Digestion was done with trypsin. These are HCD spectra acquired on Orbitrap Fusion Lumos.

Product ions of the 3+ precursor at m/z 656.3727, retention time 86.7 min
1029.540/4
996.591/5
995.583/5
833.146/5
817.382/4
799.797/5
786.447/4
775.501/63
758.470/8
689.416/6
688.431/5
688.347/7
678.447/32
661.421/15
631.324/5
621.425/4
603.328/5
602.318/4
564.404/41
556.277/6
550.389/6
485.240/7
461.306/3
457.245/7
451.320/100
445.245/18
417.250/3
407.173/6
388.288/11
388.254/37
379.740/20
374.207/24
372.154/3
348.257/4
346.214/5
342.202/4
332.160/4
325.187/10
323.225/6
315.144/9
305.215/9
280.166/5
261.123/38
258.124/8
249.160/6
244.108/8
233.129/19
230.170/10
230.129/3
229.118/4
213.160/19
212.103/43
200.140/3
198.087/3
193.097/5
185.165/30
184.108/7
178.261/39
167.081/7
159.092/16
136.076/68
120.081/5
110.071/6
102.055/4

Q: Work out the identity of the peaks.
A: 102.06 -> immonium E | 136.08 -> immonium Y | 159.09 -> immonium W | 184.11 -> int(PN-CO) | 185.17 -> a2 | 212.10 -> int(PN) | 213.16 -> b2 | 229.12 -> int(VE) | 230.13 -> int(AW-CO) | 233.13 -> int(PY-CO) | 244.11 -> int(WG) | 258.12 -> int(AW) | 261.12 -> int(PY) | 305.22 -> whole tag | 315.14 -> int(AWG) | 325.19 -> int(PNL) | 342.20 -> b3 | 374.21 -> int(PYI) | 379.74 -> y4-NH3²⁺ | 388.25 -> y4²⁺ | 407.17 -> int(WGY) | 445.25 -> int(PYIA) | 451.32 -> y1 | 564.40 -> y2 | 602.32 -> b5 | 631.32 -> int(PYIAW) | 661.42 -> y3-NH3 | 678.45 -> y3 | 688.35 -> int(PYIAWG) | 758.47 -> y4-NH3 | 775.50 -> y4 | 786.45 -> b7 | 995.58 -> y6 | 996.59 -> y6 iso1 | 1029.54 -> b9

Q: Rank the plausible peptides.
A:
1) IVEPYIAWGYPNLK[TMTpro] (99%)

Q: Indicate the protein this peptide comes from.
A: Large ribosomal subunit protein uL30 (Rpl7, P14148), residues 157 to 170.

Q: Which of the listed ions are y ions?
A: y1, y2, y3, y4 and y6.

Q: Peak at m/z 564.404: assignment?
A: The identity of the m/z 564.404 peak is y2: the last 2 residues (LK), charge 1+.